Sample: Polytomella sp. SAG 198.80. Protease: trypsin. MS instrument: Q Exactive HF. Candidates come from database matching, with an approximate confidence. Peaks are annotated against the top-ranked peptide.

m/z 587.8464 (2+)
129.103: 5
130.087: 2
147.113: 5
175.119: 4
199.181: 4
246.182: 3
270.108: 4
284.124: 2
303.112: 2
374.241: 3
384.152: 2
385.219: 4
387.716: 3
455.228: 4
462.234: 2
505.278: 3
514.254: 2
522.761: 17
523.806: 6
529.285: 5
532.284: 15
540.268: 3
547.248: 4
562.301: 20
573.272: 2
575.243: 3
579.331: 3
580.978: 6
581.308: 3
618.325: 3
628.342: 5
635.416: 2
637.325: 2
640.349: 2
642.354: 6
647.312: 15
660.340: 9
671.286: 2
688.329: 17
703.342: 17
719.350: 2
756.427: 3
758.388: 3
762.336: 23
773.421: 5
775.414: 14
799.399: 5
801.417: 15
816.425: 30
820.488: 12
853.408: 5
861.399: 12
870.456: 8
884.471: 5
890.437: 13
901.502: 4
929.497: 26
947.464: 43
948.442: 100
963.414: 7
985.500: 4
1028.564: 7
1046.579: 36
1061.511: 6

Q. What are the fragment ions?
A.
147.11 y1
246.18 y2
635.42 y5
820.49 y7
1046.58 y9
523.81 y9 2+
540.27 b5
703.34 b6
816.43 b7
929.50 b8
1028.56 b9
129.10 y1-H2O
130.09 y1-NH3
799.40 b7-NH3
579.33 precursor-NH3 2+
284.12 int PEG
462.23 int GQYL
575.24 int PEGQY
688.33 int PEGQYL

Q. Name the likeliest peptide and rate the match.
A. KPEGQYLLVK
Reliability: 99%
Lower-ranked matches: none